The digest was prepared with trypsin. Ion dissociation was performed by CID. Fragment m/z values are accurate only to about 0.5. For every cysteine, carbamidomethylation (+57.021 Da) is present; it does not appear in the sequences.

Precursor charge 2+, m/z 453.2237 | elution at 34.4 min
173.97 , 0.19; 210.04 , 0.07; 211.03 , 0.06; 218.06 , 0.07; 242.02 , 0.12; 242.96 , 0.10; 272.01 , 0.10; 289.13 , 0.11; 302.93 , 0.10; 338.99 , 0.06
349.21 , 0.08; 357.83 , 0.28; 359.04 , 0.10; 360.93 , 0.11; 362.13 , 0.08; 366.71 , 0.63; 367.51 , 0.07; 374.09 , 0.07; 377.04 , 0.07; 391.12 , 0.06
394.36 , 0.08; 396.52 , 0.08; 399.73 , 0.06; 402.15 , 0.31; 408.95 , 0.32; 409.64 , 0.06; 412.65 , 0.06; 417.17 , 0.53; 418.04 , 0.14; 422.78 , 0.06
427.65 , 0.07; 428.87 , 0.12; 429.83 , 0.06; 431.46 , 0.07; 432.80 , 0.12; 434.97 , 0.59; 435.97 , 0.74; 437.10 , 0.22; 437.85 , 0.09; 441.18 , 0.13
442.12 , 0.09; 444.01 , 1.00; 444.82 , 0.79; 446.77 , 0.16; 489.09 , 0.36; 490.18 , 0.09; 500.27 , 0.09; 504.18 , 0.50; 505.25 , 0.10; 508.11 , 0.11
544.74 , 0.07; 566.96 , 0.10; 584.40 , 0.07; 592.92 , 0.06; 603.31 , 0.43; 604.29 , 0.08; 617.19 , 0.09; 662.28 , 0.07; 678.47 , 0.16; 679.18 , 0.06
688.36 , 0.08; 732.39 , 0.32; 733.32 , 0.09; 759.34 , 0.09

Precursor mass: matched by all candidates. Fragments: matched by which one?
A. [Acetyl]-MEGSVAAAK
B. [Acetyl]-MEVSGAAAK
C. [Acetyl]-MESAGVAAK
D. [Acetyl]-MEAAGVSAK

Select B ([Acetyl]-MEVSGAAAK).

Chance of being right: 0.99
Annotation:
y2 +AK: 218.06
y3 +A: 289.13
y5 +GA: 417.17
y6 +S: 504.18
y7 +V: 603.31
y8 +E: 732.39
y8++: 366.71
b1 +[Acetyl]-M: 173.97
b2 +E: 302.93
b3 +V: 402.15
b4 +S: 489.09
b6 +GA: 617.19
b7 +A: 688.36
b8 +A: 759.34
a3: 374.09
prec-H2O++: 444.01
y5 isotope: 418.04
b4 isotope: 490.18
y6 isotope: 505.25
y7 isotope: 604.29
y8 isotope: 733.32